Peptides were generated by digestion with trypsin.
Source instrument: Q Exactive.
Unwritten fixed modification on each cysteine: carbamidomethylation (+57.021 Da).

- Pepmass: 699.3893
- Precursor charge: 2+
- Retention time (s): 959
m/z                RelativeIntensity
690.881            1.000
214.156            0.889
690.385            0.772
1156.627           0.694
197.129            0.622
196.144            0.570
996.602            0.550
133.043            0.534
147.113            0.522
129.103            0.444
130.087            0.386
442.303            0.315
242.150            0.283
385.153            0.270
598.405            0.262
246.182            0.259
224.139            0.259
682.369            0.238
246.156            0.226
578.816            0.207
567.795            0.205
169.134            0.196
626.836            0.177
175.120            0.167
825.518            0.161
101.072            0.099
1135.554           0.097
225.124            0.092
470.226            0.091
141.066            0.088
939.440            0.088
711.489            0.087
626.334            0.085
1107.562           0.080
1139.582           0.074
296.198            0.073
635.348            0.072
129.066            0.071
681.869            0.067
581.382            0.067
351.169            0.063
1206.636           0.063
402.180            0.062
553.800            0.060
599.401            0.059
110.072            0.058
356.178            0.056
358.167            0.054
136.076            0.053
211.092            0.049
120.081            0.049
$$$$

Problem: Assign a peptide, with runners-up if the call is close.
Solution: QLCGNNIRPVVK
Chance of being right: 99%

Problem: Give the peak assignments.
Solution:
101.072 a1
129.103 y1-H2O
130.087 y1-NH3
133.043 Imm-C(cam)
147.113 y1
169.134 internal PV-CO
197.129 internal PV
214.156 a2
224.139 b2-H2O
225.124 b2-NH3
242.150 b2
246.182 y2
296.198 internal PVV
385.153 b3-NH3
402.180 b3
442.303 y4
470.226 b8-NH3++
567.795 b10-H2O++
578.816 y10++
581.382 y5-NH3
598.405 y5
626.334 b11++
690.385 prec-H2O++
690.881 prec-NH3++
711.489 y6
939.440 b8-NH3
996.602 y9
1135.554 b10-NH3
1156.627 y10

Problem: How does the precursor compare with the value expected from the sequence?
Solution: Theoretical m/z = 699.3877, thus error = +2.2 ppm.

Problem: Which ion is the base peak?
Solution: The ion prec-NH3++ gives the peak at m/z 690.881; it corresponds to the whole peptide after loss of ammonia.